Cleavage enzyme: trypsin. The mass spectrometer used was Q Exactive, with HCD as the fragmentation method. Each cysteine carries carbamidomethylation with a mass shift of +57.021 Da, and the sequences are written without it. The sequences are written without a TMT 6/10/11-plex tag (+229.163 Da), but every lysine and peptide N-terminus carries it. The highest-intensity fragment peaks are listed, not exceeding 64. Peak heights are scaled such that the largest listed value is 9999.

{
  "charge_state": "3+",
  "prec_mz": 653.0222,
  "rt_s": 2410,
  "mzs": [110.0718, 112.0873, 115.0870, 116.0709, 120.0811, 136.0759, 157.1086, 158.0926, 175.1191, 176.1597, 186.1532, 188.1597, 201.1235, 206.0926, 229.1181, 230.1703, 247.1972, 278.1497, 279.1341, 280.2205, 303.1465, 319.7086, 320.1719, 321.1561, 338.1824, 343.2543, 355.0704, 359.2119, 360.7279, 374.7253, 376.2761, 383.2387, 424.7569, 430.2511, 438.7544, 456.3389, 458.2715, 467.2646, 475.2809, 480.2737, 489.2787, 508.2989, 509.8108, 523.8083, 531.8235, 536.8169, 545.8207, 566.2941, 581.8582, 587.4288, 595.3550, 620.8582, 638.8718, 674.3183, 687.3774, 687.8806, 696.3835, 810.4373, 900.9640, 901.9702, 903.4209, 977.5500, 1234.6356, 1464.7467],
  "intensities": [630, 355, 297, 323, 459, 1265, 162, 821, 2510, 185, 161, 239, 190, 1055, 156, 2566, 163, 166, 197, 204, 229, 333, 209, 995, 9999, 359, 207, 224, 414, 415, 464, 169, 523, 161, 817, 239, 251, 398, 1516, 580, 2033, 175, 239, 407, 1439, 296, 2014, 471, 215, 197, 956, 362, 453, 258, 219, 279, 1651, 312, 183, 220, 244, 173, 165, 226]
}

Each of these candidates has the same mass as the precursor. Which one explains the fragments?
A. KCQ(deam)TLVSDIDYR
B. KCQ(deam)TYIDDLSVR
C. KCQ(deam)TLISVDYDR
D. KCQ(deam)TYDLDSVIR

KCQ(deam)TLVSDIDYR (A).

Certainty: 99%
Fragment annotation: 175.1191 [y1], 338.1824 [y2], 566.2941 [y4], 587.4288 [b1], 438.7544 [b3 2+], 977.5500 [b4], 489.2787 [b4 2+], 545.8207 [b5 2+], 595.3550 [b6 2+], 638.8718 [b7 2+], 696.3835 [b8 2+], 810.4373 [b10 2+], 157.1086 [y1-H2O], 158.0926 [y1-NH3], 320.1719 [y2-H2O], 321.1561 [y2-NH3], 480.2737 [b4-H2O 2+], 536.8169 [b5-H2O 2+], 687.3774 [b8-H2O 2+], 201.1235 [internal DI-CO], 229.1181 [internal DI], 112.0873 [imm R-NH3], 136.0759 [imm Y], 230.1703 [whole tag], 687.8806 [b8-H2O 2+ 13C]